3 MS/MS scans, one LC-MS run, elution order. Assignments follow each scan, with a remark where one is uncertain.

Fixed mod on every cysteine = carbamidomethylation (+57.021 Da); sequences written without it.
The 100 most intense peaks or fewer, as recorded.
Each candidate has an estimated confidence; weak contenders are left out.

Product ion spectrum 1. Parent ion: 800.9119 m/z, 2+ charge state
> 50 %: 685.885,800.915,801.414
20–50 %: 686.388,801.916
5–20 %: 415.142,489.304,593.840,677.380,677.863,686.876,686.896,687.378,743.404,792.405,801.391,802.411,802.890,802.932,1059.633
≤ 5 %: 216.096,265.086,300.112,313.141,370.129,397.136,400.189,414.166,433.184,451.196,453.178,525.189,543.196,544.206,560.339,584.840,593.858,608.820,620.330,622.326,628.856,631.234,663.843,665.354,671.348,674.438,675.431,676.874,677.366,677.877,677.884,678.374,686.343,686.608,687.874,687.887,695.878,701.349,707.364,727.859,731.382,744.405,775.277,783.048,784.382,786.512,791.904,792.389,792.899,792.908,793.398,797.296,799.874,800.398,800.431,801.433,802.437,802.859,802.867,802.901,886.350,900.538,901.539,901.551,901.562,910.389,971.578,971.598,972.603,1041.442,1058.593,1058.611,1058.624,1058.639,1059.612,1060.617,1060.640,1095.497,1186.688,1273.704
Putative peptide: DDPSQSANLLAEAK[+14.0157]K (confidence 50%) or DDPSQSANLLAE[+14.0157]AKK (confidence 35%) or something unlisted (confidence 15%)
The peaks do not settle the modification site.
From protein: Immunoglobulin G-binding protein A (spa, P38507)
Neutral mass: 1599.809 Da
Peak annotations, assuming the first: internal SQ 216.096; b4-18 397.136; b4 415.142; y4 489.304; b5-18 525.189; b5 543.196; y5 560.339; y11-18^2 584.840; y11^2 593.840; y12-17^2 628.856; y13-18^2 676.874; y13-17^2 677.366; y13^2 685.885; y13^2 iso1 686.388; b14^2 727.859; y14^2 743.404; y7 786.512; parent-18^2 791.904; parent-17^2 792.405; parent-17^2 iso1 792.899; parent-17^2 iso1 792.908; parent-17^2 iso2 793.398; b8-18 797.296; parent^2 800.915; parent^2 iso1 801.414; parent^2 iso2 801.916; parent^2 iso3 802.411; y8 900.538; y8 iso1 901.539; b9-18 910.389; y9 971.598; y9 iso1 972.603; y10 1058.624; b11-17 1095.497; y11 1186.688; y12 1273.704

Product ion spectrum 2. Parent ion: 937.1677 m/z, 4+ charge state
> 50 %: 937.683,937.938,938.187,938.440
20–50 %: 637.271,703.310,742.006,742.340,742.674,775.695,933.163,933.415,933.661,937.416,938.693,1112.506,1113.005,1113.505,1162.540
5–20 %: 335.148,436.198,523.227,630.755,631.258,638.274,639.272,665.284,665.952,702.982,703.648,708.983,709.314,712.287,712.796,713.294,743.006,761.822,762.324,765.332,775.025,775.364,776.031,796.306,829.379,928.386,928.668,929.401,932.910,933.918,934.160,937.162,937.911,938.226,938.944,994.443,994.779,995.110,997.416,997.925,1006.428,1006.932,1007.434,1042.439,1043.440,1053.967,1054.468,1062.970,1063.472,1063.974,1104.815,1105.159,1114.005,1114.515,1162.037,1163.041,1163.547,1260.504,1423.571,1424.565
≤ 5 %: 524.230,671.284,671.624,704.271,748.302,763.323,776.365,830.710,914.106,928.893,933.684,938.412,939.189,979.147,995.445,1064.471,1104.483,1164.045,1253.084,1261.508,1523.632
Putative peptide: MYFLTAHHCGM[+15.9949]GTASTAASIVVYW[+31.9898]NYQNSTCR (confidence 65%) or MYFLTAH[+15.9949]HCGMGTASTAASIVVYW[+31.9898]NYQNSTCR (confidence 10%) or MYFLTAHH[+15.9949]CGMGTASTAASIVVYW[+31.9898]NYQNSTCR (confidence 10%) or M[+15.9949]YFLTAHHCGMGTASTAASIVVYW[+31.9898]NYQNSTCR (confidence 5%)
The peaks do not settle the modification site.
From protein: Protease 1 (P15636)
Neutral mass: 3744.642 Da
Peak annotations, assuming the first: y2 335.148; y3 436.198; y4 523.227; y4 iso1 524.230; y9^2 630.755; y9^2 iso1 631.258; y5 637.271; y5 iso1 638.274; y5 iso2 639.272; b19^3 671.284; b19^3 iso1 671.624; b20^3 708.983; b20^3 iso1 709.314; y10^2 712.287; b21^3 742.006; b21^3 iso1 742.340; b21^3 iso2 742.674; b21^3 iso3 743.006; y6-17 748.302; y11^2 761.822; y11^2 iso1 762.324; y6 765.332; b22^3 775.025; b22^3 iso1 775.364; b22^3 iso2 775.695; b22^3 iso3 776.031; b23^3 829.379; y7 928.386; parent-17^4 932.910; parent-17^4 iso1 933.163; parent-17^4 iso2 933.415; parent-17^4 iso3 933.661; parent^4 937.162; parent^4 iso1 937.416; b26^3 994.443; b26^3 iso1 994.779; b26^3 iso2 995.110; b26^3 iso3 995.445; b19-18^2 997.416; b19-18^2 iso1 997.925; b19^2 1006.428; b19^2 iso1 1006.932; b19^2 iso2 1007.434; y8 1042.439; y8 iso1 1043.440; b20-18^2 1053.967; b20-18^2 iso1 1054.468; b20^2 1062.970; b20^2 iso1 1063.472; b20^2 iso2 1063.974; b20^2 iso3 1064.471; b21^2 1112.506; b21^2 iso1 1113.005; b21^2 iso2 1113.505; b21^2 iso3 1114.005; b22^2 1162.037; y20^2 1162.540; y20^2 iso1 1163.041; y20^2 iso2 1163.547; y20^2 iso3 1164.045; y9 1260.504; y9 iso1 1261.508; y10 1423.571; y10 iso1 1424.565; b13 1523.632

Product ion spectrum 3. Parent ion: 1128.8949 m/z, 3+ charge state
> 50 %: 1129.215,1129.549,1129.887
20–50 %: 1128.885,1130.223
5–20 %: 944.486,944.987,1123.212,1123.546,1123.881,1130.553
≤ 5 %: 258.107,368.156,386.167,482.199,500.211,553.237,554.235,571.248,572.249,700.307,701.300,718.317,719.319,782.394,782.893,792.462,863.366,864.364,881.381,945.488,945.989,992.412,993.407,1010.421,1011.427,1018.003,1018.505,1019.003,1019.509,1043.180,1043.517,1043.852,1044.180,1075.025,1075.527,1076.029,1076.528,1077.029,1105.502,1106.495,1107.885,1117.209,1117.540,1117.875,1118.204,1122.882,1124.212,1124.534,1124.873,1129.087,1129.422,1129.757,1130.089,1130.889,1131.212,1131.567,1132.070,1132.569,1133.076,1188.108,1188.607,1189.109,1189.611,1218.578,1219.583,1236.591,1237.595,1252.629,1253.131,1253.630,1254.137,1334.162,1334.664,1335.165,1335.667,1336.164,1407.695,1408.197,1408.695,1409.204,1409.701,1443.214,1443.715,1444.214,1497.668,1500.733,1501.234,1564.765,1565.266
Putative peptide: EQQNAFYEILNM[+15.9949]PNLNEEQRN[+0.9840]GFIQSLK (confidence 90%)
Modifications: oxidation on M12 and deamidation on N21
Theoretical neutral mass: 3383.6092 Da
Matched intensity: 84%
From protein: Immunoglobulin G-binding protein A (spa, P38507)
Neutral mass: 3383.663 Da
Peak annotations: b2 258.107; b3-18 368.156; b3 386.167; b4-18 482.199; b4 500.211; b5-18 553.237; b5 571.248; b5 iso1 572.249; b6-18 700.307; b6 718.317; b6 iso1 719.319; y13^2 782.394; y13^2 iso1 782.893; y7 792.462; b7-18 863.366; b7-18 iso1 864.364; b7 881.381; y16^2 944.486; y16^2 iso1 944.987; y16^2 iso2 945.488; y16^2 iso3 945.989; b8-18 992.412; b8-18 iso1 993.407; b8 1010.421; b8 iso1 1011.427; y17^2 1018.003; y17^2 iso1 1018.505; y17^2 iso2 1019.003; y17^2 iso3 1019.509; y26^3 1043.180; y26^3 iso1 1043.517; y26^3 iso2 1043.852; y26^3 iso3 1044.180; y18^2 1075.025; y18^2 iso1 1075.527; y18^2 iso2 1076.029; y18^2 iso3 1076.528; b9-18 1105.502; b9-18 iso1 1106.495; parent-18^3 1122.882; parent-18^3 iso1 1123.212; parent-18^3 iso2 1123.546; parent-18^3 iso3 1123.881; parent^3 1128.885; parent^3 iso1 1129.215; parent^3 iso2 1129.549; parent^3 iso3 1129.887; y20^2 1188.108; y20^2 iso1 1188.607; y20^2 iso2 1189.109; y20^2 iso3 1189.611; b10-18 1218.578; b10-18 iso1 1219.583; b10 1236.591; b10 iso1 1237.595; y21^2 1252.629; y21^2 iso1 1253.131; y21^2 iso2 1253.630; y21^2 iso3 1254.137; y22^2 1334.162; y22^2 iso1 1334.664; y22^2 iso2 1335.165; y22^2 iso3 1335.667; y23^2 1407.695; y23^2 iso1 1408.197; y23^2 iso2 1408.695; y23^2 iso3 1409.204; y24^2 1443.214; y24^2 iso1 1443.715; y24^2 iso2 1444.214; b12 1497.668

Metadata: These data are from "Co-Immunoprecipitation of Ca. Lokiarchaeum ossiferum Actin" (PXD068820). Sample: Candidatus Lokiarchaeum ossiferum. Sample conditions: material: formaldehyde-crosslinked cell lysate; treatment: IgG beads (control); extract: immunoprecipitation, on-bead digest. The enzyme used for digestion was trypsin. Instrument | timsTOF HT.